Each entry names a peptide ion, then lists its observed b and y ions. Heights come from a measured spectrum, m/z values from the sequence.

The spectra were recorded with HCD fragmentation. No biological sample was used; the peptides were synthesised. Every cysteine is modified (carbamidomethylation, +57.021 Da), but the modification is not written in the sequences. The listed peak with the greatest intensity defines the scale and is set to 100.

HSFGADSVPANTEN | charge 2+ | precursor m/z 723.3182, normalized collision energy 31
133.061 22 y1
225.098 13 b2
262.103 9 y2
363.151 5 y3
372.167 3 b3
500.225 10 b5
592.770 11 b12^2+
615.252 17 b6
645.284 95 y6
702.284 19 b7
801.353 100 b8
969.442 17 b10
1083.485 10 b11
1184.533 7 b12
1313.576 4 b13

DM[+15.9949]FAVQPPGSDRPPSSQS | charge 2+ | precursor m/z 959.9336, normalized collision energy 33
263.070 43 b2
410.138 53 b3
481.175 52 b4
557.760 5 y11^2+
580.244 14 b5
602.278 8 y6
606.286 19 y12^2+
708.302 2 b6
758.379 11 y7
873.406 3 y8
1017.460 6 y10
1114.512 16 y11
1211.565 100 y12
1339.624 9 y13
1438.692 4 y14

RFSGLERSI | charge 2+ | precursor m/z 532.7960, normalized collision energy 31
132.102 20 y1
219.134 40 y2
375.235 40 y3
423.733 100 b7^2+
448.230 20 b4
467.249 60 b8^2+
561.314 60 b5
690.357 80 b6
761.415 60 y7
908.484 60 y8

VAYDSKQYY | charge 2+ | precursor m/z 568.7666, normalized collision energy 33
171.113 100 b2
182.081 77 y1
334.176 4 b3
345.145 16 y2
449.203 7 b4
473.203 12 y3
483.714 4 y7^2+
536.235 4 b5
601.298 17 y4
664.330 7 b6
688.330 45 y5
792.389 25 b7
803.357 45 y6
955.452 8 b8
966.420 45 y7
1037.457 19 y8

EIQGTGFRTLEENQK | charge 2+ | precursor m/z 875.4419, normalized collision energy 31
147.113 62 y1
243.134 25 b2
275.171 50 y2
371.193 25 b3
389.214 75 y3
518.257 62 y4
647.299 25 y5
690.349 25 y12^2+
754.379 100 y13^2+
802.389 25 b14^2+
810.921 38 y14^2+
861.431 12 y7
889.453 25 b8
990.500 12 b9
1103.584 38 b10
1221.622 25 y10
1232.627 50 b11
1361.670 62 b12
1379.691 62 y12
1475.713 50 b13
1507.750 25 y13
1603.771 12 b14

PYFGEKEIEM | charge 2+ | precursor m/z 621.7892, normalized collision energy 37
150.058 51 y1
261.123 100 b2
279.101 5 y2
408.192 23 b3
426.200 33 b7^2+
465.213 8 b4
573.263 49 y9^2+
594.256 30 b5
649.323 17 y5
722.351 14 b6
835.387 16 y7
851.393 28 b7
964.477 11 b8
982.455 20 y8
1093.520 4 b9
1145.518 5 y9

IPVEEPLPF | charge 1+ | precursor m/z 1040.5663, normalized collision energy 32
211.144 23 b2
263.139 100 y2
310.213 8 b3
376.223 5 y3
439.255 24 b4
473.276 10 y4
568.298 44 b5
602.318 2 y5
665.350 34 b6
778.435 15 b7
927.482 2 y8

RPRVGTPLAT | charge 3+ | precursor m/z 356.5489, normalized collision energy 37
120.066 92 y1
191.103 13 y2
205.635 14 b3^2+
254.161 7 b2
255.169 2 b4^2+
283.680 16 b5^2+
304.187 3 y3
334.204 100 b6^2+
382.730 29 b7^2+
410.262 2 b3
439.272 20 b8^2+
566.352 4 b5
667.400 1 b6
764.453 9 b7
877.537 3 b8

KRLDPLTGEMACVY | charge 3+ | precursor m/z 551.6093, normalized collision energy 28
182.081 100 y1
281.150 16 y2
362.229 1 b6^2+
505.785 18 b9^2+
513.314 10 b4
571.305 31 b10^2+
606.824 56 b11^2+
686.839 93 b12^2+
723.451 2 b6
736.373 53 b13^2+
824.499 4 b7
1010.563 4 b9
1141.603 1 b10
1212.641 3 b11

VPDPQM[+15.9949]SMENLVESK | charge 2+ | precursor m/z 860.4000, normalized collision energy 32
147.113 14 y1
197.128 11 b2
234.145 55 y2
312.155 25 b3
363.187 34 y3
462.256 19 y4
537.267 6 b5
575.340 5 y5
656.300 3 y11^2+
684.302 6 b6
689.383 11 y6
704.826 100 y12^2+
762.339 8 y13^2+
771.334 3 b7
810.866 56 y14^2+
818.425 9 y7
902.375 6 b8
949.466 9 y8
1031.417 8 b9
1036.498 22 y9
1145.460 19 b10
1183.533 16 y10
1258.544 16 b11
1311.592 2 y11
1357.613 6 b12
1408.645 17 y12
1486.655 5 b13
1523.672 8 y13
1620.724 2 y14

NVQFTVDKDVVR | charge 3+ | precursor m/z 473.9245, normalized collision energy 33
175.119 44 y1
214.119 33 b2
274.187 18 y2
308.692 13 y5^2+
342.177 4 b3
366.206 20 y6^2+
373.256 58 y3
415.740 27 y7^2+
466.264 56 y8^2+
488.283 60 y4
539.798 67 y9^2+
603.828 24 y10^2+
616.378 71 y5
653.362 9 y11^2+
731.405 100 y6
830.473 49 y7
931.521 78 y8
1078.589 16 y9

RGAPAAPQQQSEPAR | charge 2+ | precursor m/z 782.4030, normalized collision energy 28
175.119 23 y1
285.167 10 b3
343.209 95 y3
453.257 9 b5
520.760 6 y9^2+
524.294 17 b6
559.283 6 y5
640.323 7 y12^2+
877.464 11 b9
1005.522 10 b10
1040.512 17 y9
1092.554 9 b11
1221.597 100 b12
1279.639 11 y12
1389.687 15 b14
1407.698 24 y14